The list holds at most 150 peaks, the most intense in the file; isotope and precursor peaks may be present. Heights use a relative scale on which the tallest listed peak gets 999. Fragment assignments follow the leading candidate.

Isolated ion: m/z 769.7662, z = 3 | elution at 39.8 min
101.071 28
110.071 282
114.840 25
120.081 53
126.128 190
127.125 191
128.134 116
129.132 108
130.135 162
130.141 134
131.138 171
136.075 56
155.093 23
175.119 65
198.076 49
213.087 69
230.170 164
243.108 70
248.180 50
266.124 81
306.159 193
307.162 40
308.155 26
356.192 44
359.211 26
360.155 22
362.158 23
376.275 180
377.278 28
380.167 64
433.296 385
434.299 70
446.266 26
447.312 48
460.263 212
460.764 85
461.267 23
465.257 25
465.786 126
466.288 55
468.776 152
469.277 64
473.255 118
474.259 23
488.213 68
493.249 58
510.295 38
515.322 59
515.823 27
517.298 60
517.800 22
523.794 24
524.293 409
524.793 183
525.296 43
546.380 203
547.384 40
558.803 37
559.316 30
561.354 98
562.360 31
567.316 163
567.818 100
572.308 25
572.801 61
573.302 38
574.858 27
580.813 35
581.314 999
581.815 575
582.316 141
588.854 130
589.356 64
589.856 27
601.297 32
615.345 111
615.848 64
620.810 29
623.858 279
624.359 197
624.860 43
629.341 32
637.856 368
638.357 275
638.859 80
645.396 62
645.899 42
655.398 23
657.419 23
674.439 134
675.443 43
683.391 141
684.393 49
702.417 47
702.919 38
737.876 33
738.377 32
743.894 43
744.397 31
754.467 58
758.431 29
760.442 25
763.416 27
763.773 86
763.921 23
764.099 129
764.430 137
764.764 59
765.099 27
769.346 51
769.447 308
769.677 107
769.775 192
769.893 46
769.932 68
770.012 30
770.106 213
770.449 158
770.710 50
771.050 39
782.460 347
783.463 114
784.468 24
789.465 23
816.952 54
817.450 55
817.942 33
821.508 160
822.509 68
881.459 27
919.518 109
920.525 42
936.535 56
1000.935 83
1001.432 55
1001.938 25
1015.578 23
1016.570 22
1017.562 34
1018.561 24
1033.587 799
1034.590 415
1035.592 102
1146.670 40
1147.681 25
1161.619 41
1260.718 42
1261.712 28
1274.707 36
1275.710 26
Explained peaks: 376.275 is y1; 433.296 is y2; 546.380 is y3; 674.439 is y4; 821.508 is y5; 936.535 is y6; 1033.587 is y7; 517.298 is y7(2+); 1146.670 is y8; 1260.718 is y9; 763.416 is y11(2+); 473.255 is b2; 683.391 is b4; 782.460 is b5; 919.518 is b6; 460.263 is b6(2+); 524.293 is b7(2+); 1161.619 is b8; 581.314 is b8(2+); 1274.707 is b9; 637.856 is b9(2+); 743.894 is b11(2+); 881.459 is b13(2+); 657.419 is y4-17; 1015.578 is y7-18; 572.308 is b8-18(2+); 572.801 is b8-17(2+); 629.341 is b9-17(2+); 655.398 is a4; 754.467 is a5; 213.087 is PD internal; 243.108 is QN internal; 266.124 is HQ internal; 356.192 is QNI internal; 360.155 is PDF internal; 380.167 is HQN internal; 488.213 is PDFQ internal; 493.249 is HQNI internal; 601.297 is PDFQI internal; 101.071 is immonium Q; 110.071 is immonium H; 120.081 is immonium F; 230.170 is whole tag; 126.128 is reporter; 127.125 is reporter; 128.134 is reporter; 129.132 is reporter; 130.135 is reporter; 130.141 is reporter; 131.138 is reporter; 377.278 is y1 isotope; 434.299 is y2 isotope; 460.764 is b6(2+) isotope; 461.267 is b6(2+) 2nd isotope; 474.259 is b2 isotope; 517.800 is y7(2+) isotope; 524.793 is b7(2+) isotope; 525.296 is b7(2+) 2nd isotope; 547.384 is y3 isotope; 573.302 is b8-17(2+) isotope; 581.815 is b8(2+) isotope; 582.316 is b8(2+) 2nd isotope; 638.357 is b9(2+) isotope; 638.859 is b9(2+) 2nd isotope; 675.443 is y4 isotope; 684.393 is b4 isotope; 744.397 is b11(2+) isotope; 763.921 is y11(2+) isotope; 783.463 is b5 isotope; 784.468 is b5 2nd isotope; 822.509 is y5 isotope; 920.525 is b6 isotope; 1034.590 is y7 isotope; 1035.592 is y7 2nd isotope; 1147.681 is y8 isotope; 1261.712 is y9 isotope; 1275.710 is b9 isotope
Call: (tmt)-NEPLVHQNIPDFQIGK(tmt)
How sure: secure
Modified residues: a TMT 6/10/11-plex tag on the N-terminus and a TMT 6/10/11-plex tag on K16
Elemental formula: C99[13C]8H169N25[15N]2O29
Precursor mass error: -0.9 ppm
Matched intensity: 66%
Backbone bonds with an ion: 13 of 15
Protein match: Transketolase (E8L03_01270, A0ABX6NAM0)
Protein's organism: Oceanidesulfovibrio marinus
Precursor neutral mass: 2306.277 Da

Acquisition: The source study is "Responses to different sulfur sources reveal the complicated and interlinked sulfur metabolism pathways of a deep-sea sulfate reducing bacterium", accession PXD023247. The sample was obtained from Oceanidesulfovibrio marinus. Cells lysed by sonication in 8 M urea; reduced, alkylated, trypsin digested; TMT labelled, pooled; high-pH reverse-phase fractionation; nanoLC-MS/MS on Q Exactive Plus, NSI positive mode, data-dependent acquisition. Sample details: run type: fraction series; strain: CS1; material: cells. Protease: trypsin. The mass spectrometer used was Q Exactive Plus, with HCD as the fragmentation method.